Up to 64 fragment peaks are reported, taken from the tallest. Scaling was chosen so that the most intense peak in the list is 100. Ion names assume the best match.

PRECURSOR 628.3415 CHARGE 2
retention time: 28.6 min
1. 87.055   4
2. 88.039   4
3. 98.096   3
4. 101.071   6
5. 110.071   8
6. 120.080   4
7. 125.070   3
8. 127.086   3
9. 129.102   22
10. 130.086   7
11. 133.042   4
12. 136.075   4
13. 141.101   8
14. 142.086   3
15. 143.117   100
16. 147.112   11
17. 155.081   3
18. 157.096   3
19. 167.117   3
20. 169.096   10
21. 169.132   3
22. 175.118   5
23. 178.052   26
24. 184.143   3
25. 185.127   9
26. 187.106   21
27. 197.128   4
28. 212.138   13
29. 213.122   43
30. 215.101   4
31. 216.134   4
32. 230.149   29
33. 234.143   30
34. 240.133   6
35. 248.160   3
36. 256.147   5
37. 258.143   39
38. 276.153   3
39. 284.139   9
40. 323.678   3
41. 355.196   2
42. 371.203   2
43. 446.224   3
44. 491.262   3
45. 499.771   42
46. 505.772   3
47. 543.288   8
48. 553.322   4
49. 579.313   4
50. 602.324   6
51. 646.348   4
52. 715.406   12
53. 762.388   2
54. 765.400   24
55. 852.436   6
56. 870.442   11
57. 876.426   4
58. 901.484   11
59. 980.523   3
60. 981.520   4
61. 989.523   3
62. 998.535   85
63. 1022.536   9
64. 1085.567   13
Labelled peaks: 147.11 -> y1, 234.14 -> y2, 446.22 -> y4, 602.32 -> y5, 715.41 -> y6, 901.48 -> y7, 998.54 -> y8, 499.77 -> y8^2, 1085.57 -> y9, 543.29 -> y9^2, 258.14 -> b2, 355.20 -> b3, 1022.54 -> b8, 129.10 -> y1-18, 130.09 -> y1-17, 216.13 -> y2-18, 980.52 -> y8-18, 491.26 -> y8-17^2, 240.13 -> b2-18, 143.12 -> a1, 230.15 -> a2, 284.14 -> PW internal, 553.32 -> PWIR internal, 765.40 -> PWIRPD internal, 88.04 -> imm. D
Proposed peptide: [+57.0215]-LSPWIRPDSK
P(correct): 75%
Could also be: none

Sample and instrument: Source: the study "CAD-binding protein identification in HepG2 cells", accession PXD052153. The sample analysed here came from Homo sapiens. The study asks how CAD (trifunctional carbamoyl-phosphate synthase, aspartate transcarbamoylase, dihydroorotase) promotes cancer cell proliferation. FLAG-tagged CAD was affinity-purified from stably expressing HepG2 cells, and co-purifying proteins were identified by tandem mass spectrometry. Sample details: strain: HepG2; material: cell lysate; genotype: stable expression of FLAG-tagged CAD; treatment: pull-down with bait FLAG-CAD; extract: anti-FLAG M2 affinity purification, on-bead tryptic digest. Digest: trypsin. MS instrument: Q Exactive | fragmentation: HCD.